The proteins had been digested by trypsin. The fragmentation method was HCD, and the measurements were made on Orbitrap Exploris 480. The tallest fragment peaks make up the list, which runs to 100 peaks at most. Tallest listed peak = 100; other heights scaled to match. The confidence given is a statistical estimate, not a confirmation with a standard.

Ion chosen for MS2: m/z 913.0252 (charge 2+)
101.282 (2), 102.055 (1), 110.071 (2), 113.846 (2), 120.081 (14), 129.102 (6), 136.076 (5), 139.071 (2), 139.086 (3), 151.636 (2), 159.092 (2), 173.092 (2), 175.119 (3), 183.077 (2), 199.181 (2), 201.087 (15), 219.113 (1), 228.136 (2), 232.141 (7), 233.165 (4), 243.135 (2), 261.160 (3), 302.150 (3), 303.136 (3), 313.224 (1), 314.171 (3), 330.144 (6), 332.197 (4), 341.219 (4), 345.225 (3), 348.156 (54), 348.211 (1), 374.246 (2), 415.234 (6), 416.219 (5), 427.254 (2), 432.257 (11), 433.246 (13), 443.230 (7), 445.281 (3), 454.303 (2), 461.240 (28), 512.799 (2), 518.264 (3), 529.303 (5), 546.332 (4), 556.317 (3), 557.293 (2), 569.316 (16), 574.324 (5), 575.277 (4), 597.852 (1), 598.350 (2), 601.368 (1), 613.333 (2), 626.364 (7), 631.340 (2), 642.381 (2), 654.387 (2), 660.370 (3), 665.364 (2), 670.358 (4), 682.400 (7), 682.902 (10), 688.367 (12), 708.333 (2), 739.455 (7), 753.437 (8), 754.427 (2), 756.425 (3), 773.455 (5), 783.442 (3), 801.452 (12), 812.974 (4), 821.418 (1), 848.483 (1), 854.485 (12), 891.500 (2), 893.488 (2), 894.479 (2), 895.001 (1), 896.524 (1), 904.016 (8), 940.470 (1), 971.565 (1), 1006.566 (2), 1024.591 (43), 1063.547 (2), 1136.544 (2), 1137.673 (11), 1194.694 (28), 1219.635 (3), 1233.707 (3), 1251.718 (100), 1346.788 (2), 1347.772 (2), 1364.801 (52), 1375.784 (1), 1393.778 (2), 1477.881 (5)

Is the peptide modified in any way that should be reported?
No, nothing to report.

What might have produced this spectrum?
EAFILGGLIGTAIHSIGR (firm)

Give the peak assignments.
* 102.055 = a1
* 110.071 = imm. H
* 120.081 = imm. F
* 173.092 = a2
* 175.119 = y1
* 183.077 = b2-18
* 201.087 = b2
* 219.113 = int AF
* 228.136 = int LGG
* 232.141 = y2
* 233.165 = int FI-28
* 261.160 = int FI
* 330.144 = b3-18
* 332.197 = int AFI
* 341.219 = int ILGG
* 345.225 = y3
* 348.156 = b3
* 374.246 = int FIL
* 415.234 = y4-17
* 432.257 = y4
* 433.246 = a4
* 443.230 = b4-18
* 445.281 = int AFIL
* 461.240 = b4
* 512.799 = y10^2
* 546.332 = a5
* 556.317 = b5-18
* 569.316 = y5
* 574.324 = b5
* 597.852 = y12^2
* 598.350 = y12^2+i
* 613.333 = b6-18
* 626.364 = y13^2
* 631.340 = b6
* 660.370 = a7
* 670.358 = b7-18
* 682.400 = y6
* 682.902 = y14^2
* 688.367 = b7
* 753.437 = y7
* 773.455 = a8
* 783.442 = b8-18
* 801.452 = b8
* 812.974 = y16^2
* 854.485 = y8
* 893.488 = y9-18
* 894.479 = y9-17
* 896.524 = b9-18
* 904.016 = prec-18^2
* 971.565 = b10
* 1024.591 = y10
* 1137.673 = y11
* 1194.694 = y12
* 1233.707 = y13-18
* 1251.718 = y13
* 1346.788 = y14-18
* 1347.772 = y14-17
* 1364.801 = y14
* 1375.784 = b14-18
* 1393.778 = b14
* 1477.881 = y15

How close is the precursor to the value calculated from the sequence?
Computed m/z 913.0202, giving +5.5 ppm error.